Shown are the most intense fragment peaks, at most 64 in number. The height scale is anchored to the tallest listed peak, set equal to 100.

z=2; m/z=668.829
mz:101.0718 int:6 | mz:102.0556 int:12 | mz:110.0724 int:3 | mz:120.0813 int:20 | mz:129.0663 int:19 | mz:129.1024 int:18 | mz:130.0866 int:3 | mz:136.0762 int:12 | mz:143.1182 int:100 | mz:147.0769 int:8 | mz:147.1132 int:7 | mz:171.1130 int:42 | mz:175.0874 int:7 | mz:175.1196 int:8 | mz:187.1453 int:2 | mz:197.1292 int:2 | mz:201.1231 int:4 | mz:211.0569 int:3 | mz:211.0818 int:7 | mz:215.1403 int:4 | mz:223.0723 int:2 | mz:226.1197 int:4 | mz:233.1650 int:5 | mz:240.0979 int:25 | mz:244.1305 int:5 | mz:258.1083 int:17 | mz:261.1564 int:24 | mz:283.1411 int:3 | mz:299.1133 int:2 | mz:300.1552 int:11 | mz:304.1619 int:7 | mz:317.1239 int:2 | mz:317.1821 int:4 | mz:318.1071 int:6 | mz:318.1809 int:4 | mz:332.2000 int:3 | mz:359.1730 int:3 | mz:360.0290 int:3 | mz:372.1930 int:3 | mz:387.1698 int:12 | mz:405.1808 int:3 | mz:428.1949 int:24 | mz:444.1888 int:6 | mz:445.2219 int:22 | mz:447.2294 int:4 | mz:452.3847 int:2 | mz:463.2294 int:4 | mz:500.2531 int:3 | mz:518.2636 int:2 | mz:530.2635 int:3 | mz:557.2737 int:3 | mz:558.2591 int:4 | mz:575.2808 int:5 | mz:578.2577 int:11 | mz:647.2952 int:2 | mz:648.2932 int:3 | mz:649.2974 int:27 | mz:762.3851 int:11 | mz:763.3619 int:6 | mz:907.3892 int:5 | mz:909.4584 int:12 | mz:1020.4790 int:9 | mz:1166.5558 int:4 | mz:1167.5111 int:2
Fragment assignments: 101.07 is immonium Q, 102.06 is immonium E, 120.08 is immonium F, 129.10 is y1-H2O, 130.09 is y1-NH3, 143.12 is a2, 147.11 is y1, 171.11 is b2, 240.10 is EQ-H2O internal, 244.13 is y2-NH3, 258.11 is EQ internal, 261.16 is y2, 300.16 is b3, 317.12 is W[Oxidation]N internal, 318.11 is DW[Oxidation] internal, 332.20 is FLA internal, 387.17 is EQF-H2O internal, 405.18 is EQF internal, 445.22 is y3-H2O, 463.23 is y3, 518.26 is IEQF internal, 557.27 is b5-H2O, 558.26 is b5-NH3, 575.28 is b5, 578.26 is y4, 649.30 is y5, 762.39 is y6, 909.46 is y7, 1020.48 is y8-NH3, 1166.56 is y9
Candidates:
#1 GIEQFLADW[Oxidation]NK	medium, 75%
#2 something unlisted	very low, 25%
Neutral mass: 1335.643 Da

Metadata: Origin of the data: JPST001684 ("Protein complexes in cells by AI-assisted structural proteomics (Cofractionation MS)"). The sample was obtained from Bacillus subtilis subsp. subtilis str. 168. The sample: strain: 168. The protein sample was treated with trypsin for digestion. Run on Q Exactive.